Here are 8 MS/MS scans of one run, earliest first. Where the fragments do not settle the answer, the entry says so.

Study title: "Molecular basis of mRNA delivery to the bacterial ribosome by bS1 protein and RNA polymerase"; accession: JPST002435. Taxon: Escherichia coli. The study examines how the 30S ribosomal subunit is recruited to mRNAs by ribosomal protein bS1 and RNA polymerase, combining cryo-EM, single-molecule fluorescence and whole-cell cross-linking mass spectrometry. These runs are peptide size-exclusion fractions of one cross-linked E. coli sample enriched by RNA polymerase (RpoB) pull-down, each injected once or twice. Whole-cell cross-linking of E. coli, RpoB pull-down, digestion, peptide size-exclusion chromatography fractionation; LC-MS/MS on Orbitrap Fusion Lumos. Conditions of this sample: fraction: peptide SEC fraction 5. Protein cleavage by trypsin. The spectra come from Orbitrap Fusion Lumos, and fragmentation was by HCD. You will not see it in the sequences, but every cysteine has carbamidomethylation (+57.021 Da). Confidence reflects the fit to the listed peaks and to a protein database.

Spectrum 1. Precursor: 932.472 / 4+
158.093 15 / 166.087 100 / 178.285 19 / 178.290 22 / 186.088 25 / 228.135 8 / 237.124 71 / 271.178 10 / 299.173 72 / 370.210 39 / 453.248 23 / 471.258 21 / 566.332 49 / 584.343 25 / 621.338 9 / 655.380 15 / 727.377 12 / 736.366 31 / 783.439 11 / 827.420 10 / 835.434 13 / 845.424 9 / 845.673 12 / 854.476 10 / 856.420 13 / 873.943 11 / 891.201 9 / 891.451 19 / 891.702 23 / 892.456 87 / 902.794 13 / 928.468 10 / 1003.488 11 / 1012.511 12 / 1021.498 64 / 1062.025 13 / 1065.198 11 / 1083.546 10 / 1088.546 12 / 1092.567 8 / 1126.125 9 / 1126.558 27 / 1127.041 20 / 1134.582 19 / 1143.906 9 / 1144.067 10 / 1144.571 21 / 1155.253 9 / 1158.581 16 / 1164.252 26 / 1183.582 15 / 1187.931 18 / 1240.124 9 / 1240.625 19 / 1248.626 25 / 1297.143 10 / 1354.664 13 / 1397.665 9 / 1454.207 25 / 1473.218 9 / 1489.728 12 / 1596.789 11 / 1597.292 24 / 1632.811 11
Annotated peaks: 166.087 [y1] | 237.124 [y2] | 621.338 [y5] | 736.366 [y6] | 835.434 [y7] | 892.456 [y8] | 1021.498 [y9] | 1134.582 [y10] | 1248.626 [y11] | 1144.067 [y21(2+)] | 186.088 [b2] | 299.173 [b3] | 370.210 [b4] | 471.258 [b5] | 584.343 [b6] | 655.380 [b7] | 783.439 [b8] | 854.476 [b9] | 1240.625 [b12] | 1127.041 [b22(2+)] | 1183.582 [b23(2+)] | 1240.124 [b24(2+)] | 1297.143 [b25(2+)] | 1126.558 [b32(3+)] | 1164.252 [b33(3+)] | 1187.931 [b34(3+)] | 1003.488 [y9-18] | 928.468 [y17-17(2+)] | 453.248 [b5-18] | 566.332 [b6-18] | 158.093 [a2] | 271.178 [a3] | 228.135 [int. LN] | 1144.571 [y21(2+) 13C]
Proposed sequence: NALATIAQAQEESLGDNKPADDLLNLEGVDRDLAF
How sure: almost certain
Protein match: Transcription termination/antitermination protein NusA (nusA, P0AFF8); Peptide ends: one end was not made by the enzyme

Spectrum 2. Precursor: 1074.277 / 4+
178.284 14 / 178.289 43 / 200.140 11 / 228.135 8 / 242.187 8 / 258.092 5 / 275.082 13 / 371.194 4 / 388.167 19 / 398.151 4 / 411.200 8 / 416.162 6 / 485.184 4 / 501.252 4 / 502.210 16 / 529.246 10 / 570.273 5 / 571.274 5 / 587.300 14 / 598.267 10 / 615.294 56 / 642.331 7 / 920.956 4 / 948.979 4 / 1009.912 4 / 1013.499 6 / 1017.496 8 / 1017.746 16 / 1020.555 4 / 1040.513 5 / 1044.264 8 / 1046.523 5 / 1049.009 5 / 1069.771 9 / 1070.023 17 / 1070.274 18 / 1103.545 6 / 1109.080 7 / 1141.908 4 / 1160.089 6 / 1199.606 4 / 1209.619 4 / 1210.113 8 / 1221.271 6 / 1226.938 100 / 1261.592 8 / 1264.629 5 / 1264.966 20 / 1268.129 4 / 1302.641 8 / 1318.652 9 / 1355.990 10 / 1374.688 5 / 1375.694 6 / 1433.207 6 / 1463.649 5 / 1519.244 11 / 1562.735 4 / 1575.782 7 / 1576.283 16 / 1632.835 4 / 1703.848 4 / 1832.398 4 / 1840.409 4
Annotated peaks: 1261.592 [y11] | 1463.649 [y13] | 1562.735 [y14] | 1268.129 [y23(2+)] | 1318.652 [y24(2+)] | 1013.499 [y28(3+)] | 1576.283 [y29(2+)] | 1632.835 [y30(2+)] | 1840.409 [y34(2+)] | 1264.966 [y35(3+)] | 1017.496 [y37(4+)] | 228.135 [b2] | 388.167 [b3] | 502.210 [b4] | 615.294 [b5] | 485.184 [b4-17] | 598.267 [b5-17] | 200.140 [a2] | 587.300 [a5] | 1069.771 [parent-18(4+)] | 1070.023 [parent-17(4+)] | 416.162 [int. PCSA] | 501.252 [int. LCNI] | 529.246 [int. PCSAL] | 642.331 [int. PCSALL] | 1017.746 [y37(4+) 13C] | 1070.274 [parent-17(4+) 13C]
Proposed sequence: NLCNIPCSALLSSDITASVN(+0.98)CAKKIVSDGNGMNAWVAWR
How sure: more likely than not
Also possible: NLCNIPCSALLSSDITASVNCAKKIVSDGNGMNAWVAWR picked at isotope +1 [less likely]
Either deamidation, or the instrument picked a heavier isotope.

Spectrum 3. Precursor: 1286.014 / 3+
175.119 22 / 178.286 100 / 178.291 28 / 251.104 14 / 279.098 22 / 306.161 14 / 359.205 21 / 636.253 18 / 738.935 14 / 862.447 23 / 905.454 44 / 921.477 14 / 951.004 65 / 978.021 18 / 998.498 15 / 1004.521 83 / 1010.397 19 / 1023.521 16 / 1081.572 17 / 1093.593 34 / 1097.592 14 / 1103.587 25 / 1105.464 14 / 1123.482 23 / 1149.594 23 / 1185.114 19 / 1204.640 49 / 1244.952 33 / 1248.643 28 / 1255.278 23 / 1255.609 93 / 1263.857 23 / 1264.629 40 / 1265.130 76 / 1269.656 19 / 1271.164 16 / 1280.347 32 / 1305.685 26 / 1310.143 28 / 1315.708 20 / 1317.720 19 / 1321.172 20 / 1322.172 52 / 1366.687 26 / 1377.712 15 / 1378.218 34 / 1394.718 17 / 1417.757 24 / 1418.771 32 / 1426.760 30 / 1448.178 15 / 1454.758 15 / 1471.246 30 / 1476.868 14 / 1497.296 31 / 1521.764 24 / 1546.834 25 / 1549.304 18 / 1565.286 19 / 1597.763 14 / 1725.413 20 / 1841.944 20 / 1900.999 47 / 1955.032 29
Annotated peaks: 175.119 [y1] | 306.161 [y2] | 905.454 [y7] | 1004.521 [y8] | 1103.587 [y9] | 1204.640 [y10] | 1317.720 [y11] | 1418.771 [y12] | 1546.834 [y13] | 1900.999 [y16] | 951.004 [y16(2+)] | 1497.296 [y26(2+)] | 862.447 [b7] | 1315.708 [b11] | 1841.944 [b16] | 921.477 [b16(2+)] | 1955.032 [b17] | 978.021 [b17(2+)] | 1269.656 [b22(2+)] | 1417.757 [b25-17(2+)]
Proposed sequence: LTSNFWLPEKVPLSNDIPAWQTLTVVEQQLTMR picked at isotope +1
How sure: highly likely
Protein match: Ribonucleoside-diphosphate reductase 2 subunit beta (nrdF, P37146)

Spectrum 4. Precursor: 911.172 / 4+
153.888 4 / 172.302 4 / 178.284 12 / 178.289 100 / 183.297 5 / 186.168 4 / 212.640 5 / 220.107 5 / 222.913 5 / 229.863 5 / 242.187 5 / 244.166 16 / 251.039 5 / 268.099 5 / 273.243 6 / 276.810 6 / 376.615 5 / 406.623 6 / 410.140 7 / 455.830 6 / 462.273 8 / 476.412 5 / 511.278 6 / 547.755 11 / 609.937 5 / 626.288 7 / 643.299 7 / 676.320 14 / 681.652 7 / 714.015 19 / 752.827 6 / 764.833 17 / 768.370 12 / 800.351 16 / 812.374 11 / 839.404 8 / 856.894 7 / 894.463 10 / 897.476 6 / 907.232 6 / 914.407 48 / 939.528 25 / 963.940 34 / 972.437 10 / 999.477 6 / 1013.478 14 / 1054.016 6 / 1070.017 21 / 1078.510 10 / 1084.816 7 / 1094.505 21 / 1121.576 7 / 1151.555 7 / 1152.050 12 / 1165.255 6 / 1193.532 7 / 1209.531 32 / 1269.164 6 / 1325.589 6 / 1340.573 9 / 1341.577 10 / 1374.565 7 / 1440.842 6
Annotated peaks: 244.166 [y2] | 462.273 [y4] | 1094.505 [y9] | 547.755 [y9(2+)] | 1209.531 [y10] | 1340.573 [y11] | 764.833 [b13(2+)] | 800.351 [b14(2+)] | 856.894 [b15(2+)] | 914.407 [b16(2+)] | 609.937 [b16(3+)] | 963.940 [b17(2+)] | 1013.478 [b18(2+)] | 1070.017 [b19(2+)] | 1151.555 [b20(2+)] | 410.140 [int. YMD] | 1152.050 [b20(2+) 13C] | 1341.577 [y11 13C]
Proposed sequence: GDHVTHPDFMLYDALDVVLYMDPM(+15.99)CLDAFPK
How sure: highly likely
Protein match: Glutathione S-transferase class-mu 26 kDa isozyme (P08515); Peptide ends: one end was not made by the enzyme

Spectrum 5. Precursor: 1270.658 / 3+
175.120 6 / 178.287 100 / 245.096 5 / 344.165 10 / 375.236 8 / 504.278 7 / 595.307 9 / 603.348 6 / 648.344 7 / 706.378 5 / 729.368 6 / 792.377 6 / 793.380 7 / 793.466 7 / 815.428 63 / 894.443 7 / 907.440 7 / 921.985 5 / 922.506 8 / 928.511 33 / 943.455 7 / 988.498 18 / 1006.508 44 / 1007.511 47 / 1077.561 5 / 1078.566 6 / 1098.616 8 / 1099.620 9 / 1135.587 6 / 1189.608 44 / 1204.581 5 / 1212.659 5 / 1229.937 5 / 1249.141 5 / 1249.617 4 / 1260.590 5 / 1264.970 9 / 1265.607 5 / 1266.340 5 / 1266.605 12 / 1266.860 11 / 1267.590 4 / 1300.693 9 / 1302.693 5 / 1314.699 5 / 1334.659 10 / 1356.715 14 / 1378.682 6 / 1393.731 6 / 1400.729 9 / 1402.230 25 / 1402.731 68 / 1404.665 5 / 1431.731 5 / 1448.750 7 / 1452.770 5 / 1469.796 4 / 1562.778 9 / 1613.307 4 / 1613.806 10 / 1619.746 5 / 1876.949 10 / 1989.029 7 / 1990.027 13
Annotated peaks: 175.120 [y1] | 375.236 [y3] | 504.278 [y4] | 603.348 [y5] | 815.428 [y7] | 928.511 [y8] | 1098.616 [y10] | 1212.659 [y11] | 1356.715 [y13] | 1469.796 [y14] | 1402.230 [y28(2+)] | 907.440 [b7] | 1006.508 [b8] | 1400.729 [b12] | 1452.770 [y14-17] | 988.498 [b8-18] | 344.165 [int. PM(+15.99)V] | 792.377 [int. PM(+15.99)VWYV] | 793.380 [int. PM(+15.99)VWYV 13C] | 1007.511 [b8 13C] | 1099.620 [y10 13C] | 1402.731 [y28(2+) 13C]
Proposed sequence: TLPM(+15.99)VWYVPPLSPIQSAADAGELGSNGILPDVESLR picked at isotope +1
How sure: highly likely
Protein match: Respiratory nitrate reductase 1 beta chain (narH, P11349)

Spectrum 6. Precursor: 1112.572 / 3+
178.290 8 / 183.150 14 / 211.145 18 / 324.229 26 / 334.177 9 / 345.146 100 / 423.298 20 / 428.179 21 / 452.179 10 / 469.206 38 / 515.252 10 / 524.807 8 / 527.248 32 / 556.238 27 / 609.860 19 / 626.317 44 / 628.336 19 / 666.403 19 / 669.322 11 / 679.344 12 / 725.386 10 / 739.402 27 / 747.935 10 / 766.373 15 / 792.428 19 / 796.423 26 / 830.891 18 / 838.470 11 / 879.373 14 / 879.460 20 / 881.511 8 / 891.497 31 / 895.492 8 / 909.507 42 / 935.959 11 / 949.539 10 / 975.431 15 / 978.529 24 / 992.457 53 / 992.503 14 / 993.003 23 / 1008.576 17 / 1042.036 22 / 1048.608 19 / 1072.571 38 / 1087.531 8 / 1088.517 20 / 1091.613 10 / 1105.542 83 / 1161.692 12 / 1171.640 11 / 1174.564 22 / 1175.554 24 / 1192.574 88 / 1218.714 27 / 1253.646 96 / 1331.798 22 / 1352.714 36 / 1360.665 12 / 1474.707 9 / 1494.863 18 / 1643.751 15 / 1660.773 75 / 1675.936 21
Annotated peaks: 345.146 [y2] | 515.252 [y4] | 628.336 [y5] | 1253.646 [y11] | 1352.714 [y12] | 1675.936 [y15] | 879.373 [b8] | 992.457 [b9] | 1105.542 [b10] | 1192.574 [b11] | 1360.665 [b13] | 1474.707 [b14] | 1660.773 [b16] | 975.431 [b9-17] | 1087.531 [b10-18] | 1088.517 [b10-17] | 1174.564 [b11-18] | 1175.554 [b11-17] | 1643.751 [b16-17] | 183.150 [int. PI-28] | 211.145 [int. PI] | 324.229 [int. PII] | 334.177 [int. GLY] | 423.298 [int. PIIV] | 428.179 [int. PSQD] | 469.206 [int. PANGE] | 527.248 [int. PSQDV] | 626.317 [int. PSQDVV]
Proposed sequence: ALMM(+15.99)STNNILSPANGEPIIVPSQDVVLGLYY
How sure: about even
Also possible: ALM(+15.99)MSTNNILSPANGEPIIVPSQDVVLGLYY [about even]
Too few site-determining ions to place the modification firmly.
Protein match: DNA-directed RNA polymerase subunit beta' (rpoC, P0A8T8)

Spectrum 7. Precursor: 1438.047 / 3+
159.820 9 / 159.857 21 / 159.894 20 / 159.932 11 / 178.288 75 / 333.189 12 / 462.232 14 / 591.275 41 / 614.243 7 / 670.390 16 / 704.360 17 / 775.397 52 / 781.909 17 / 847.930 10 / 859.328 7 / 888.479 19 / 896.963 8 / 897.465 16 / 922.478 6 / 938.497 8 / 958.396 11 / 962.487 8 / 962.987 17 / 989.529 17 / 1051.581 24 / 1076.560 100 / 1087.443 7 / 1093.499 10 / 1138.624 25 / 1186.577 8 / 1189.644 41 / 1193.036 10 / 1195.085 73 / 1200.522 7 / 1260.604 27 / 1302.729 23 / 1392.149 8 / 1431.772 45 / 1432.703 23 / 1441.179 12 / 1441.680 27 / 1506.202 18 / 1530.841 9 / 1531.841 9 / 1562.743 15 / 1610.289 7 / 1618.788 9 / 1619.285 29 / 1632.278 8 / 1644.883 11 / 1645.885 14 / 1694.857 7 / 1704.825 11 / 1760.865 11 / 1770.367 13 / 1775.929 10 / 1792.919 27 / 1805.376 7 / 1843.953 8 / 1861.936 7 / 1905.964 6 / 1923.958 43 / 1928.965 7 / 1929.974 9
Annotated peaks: -
Proposed sequence: unidentified

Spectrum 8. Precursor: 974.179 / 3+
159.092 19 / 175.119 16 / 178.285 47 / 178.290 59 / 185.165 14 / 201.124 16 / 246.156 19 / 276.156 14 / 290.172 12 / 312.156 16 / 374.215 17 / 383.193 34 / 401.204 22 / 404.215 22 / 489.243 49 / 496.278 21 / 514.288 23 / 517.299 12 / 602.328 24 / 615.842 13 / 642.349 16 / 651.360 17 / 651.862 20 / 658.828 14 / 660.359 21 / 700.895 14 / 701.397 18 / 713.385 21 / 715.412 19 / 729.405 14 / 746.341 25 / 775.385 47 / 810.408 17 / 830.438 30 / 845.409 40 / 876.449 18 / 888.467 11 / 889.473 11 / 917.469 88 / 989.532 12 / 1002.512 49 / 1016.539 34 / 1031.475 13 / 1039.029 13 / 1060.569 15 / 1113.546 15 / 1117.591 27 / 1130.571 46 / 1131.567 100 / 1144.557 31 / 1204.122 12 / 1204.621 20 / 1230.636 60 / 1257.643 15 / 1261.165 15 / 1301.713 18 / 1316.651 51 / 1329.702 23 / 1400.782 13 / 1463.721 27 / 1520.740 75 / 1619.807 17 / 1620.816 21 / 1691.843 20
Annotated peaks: 276.156 [y2] | 404.215 [y3] | 517.299 [y4] | 660.359 [y5] | 775.385 [y6] | 888.467 [y7] | 1002.512 [y8] | 1130.571 [y9] | 1316.651 [y10] | 658.828 [y10(2+)] | 1463.721 [y11] | 1520.740 [y12] | 1619.807 [y13] | 810.408 [y13(2+)] | 1204.122 [y22(2+)] | 401.204 [b4] | 514.288 [b5] | 642.349 [b7] | 713.385 [b8] | 876.449 [b9] | 989.532 [b10] | 1060.569 [b11] | 1117.591 [b12] | 1301.713 [b14] | 1400.782 [b15] | 1113.546 [y9-17] | 312.156 [b3-18] | 383.193 [b4-18] | 496.278 [b5-18] | 201.124 [a2] | 159.092 [W immonium] | 889.473 [y7 13C] | 1204.621 [y22(2+) 13C] | 1620.816 [y13 13C]
Proposed sequence: EVTALGAAYLAGLAVGFWQNLDE(+14.02)LQEK
How sure: highly likely
Protein match: Glycerol kinase (glpK, P0A6F4)